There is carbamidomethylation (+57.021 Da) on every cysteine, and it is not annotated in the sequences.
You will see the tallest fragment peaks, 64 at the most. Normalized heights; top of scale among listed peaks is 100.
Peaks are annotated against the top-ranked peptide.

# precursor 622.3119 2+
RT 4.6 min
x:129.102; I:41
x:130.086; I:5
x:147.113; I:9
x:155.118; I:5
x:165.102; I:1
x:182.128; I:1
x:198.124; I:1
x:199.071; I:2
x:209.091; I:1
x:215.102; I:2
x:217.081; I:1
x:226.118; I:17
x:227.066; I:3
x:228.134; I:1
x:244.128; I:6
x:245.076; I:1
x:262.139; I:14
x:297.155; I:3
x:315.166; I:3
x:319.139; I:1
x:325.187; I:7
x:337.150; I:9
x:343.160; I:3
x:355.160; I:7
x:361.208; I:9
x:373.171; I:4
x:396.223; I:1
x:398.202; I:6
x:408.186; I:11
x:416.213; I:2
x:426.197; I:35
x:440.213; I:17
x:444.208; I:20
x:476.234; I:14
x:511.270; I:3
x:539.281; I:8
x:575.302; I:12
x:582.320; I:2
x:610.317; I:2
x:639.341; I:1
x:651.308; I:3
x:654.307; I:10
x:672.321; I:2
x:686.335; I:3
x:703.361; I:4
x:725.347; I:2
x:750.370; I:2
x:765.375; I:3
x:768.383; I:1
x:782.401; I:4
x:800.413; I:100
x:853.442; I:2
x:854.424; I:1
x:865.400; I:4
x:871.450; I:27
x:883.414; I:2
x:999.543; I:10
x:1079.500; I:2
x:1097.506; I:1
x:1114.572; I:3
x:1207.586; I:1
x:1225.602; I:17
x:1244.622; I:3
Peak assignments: 147.113 = y1; 262.139 = y2; 361.208 = y3; 476.234 = y4; 575.302 = y5; 703.361 = y6; 800.413 = y7; 871.450 = y8; 999.543 = y9; 1114.572 = y10; 245.076 = b2; 373.171 = b3; 444.208 = b4; 768.383 = b7; 883.414 = b8; 1097.506 = b10; 129.102 = y1-H2O; 130.086 = y1-NH3; 244.128 = y2-H2O; 686.335 = y6-NH3; 782.401 = y7-H2O; 853.442 = y8-H2O; 854.424 = y8-NH3; 227.066 = b2-H2O; 355.160 = b3-H2O; 426.197 = b4-H2O; 651.308 = b6-H2O; 750.370 = b7-H2O; 865.400 = b8-H2O; 1079.500 = b10-H2O; 217.081 = a2; 416.213 = a4; 198.124 = int. PQ-CO; 215.102 = int. VD; 226.118 = int. PQ; 228.134 = int. QV; 297.155 = int. APQ; 315.166 = int. DKA; 325.187 = int. PQV; 343.160 = int. QVD; 396.223 = int. APQV; 440.213 = int. PQVD; 539.281 = int. PQVDV; 654.307 = int. PQVDVD
Candidate peptides:
* EDKAPQVDVDK	99%
Calculated mass: 1242.6092 Da; Cleavages seen: 10 of 10; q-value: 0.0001; Measured neutral mass: 1242.609 Da

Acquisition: The peptides come from proteins digested with trypsin. Acquisition instrument: Orbitrap Fusion Lumos.